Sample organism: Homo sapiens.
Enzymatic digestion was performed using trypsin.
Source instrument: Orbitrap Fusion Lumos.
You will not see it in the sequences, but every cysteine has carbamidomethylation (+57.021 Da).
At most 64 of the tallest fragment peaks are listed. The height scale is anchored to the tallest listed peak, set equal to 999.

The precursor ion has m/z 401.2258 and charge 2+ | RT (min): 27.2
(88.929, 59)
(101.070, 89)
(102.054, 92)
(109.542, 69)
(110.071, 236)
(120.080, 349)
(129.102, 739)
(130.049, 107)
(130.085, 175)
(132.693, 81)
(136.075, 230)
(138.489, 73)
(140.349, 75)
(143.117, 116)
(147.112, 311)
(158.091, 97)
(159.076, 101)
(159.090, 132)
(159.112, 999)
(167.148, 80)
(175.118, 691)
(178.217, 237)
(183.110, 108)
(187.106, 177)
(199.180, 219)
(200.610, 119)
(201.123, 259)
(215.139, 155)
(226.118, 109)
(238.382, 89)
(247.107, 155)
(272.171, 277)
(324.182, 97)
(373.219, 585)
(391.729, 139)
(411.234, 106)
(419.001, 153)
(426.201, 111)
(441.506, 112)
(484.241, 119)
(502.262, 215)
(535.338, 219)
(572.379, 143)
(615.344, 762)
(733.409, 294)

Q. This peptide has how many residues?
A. 7 residues long.

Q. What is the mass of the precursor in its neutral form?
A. Evaluating 2 × (m/z − 1.00728) gives 800.437 Da.

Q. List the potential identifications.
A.
1. SVLEPTR (good, 95%)

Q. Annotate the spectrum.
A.
175.12 y1
373.22 y3
502.26 y4
615.34 y5
187.11 b2
158.09 y1-17
159.11 a2
102.05 immonium E

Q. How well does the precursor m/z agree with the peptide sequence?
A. Theoretical m/z = 401.2269, thus error = -2.7 ppm.

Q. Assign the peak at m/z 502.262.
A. m/z 502.262 is identified as y4, representing the last 4 residues (EPTR), charge 1+.

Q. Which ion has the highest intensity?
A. The m/z 159.112 peak is a2, meaning the first 2 residues (SV), charge 1+, minus CO.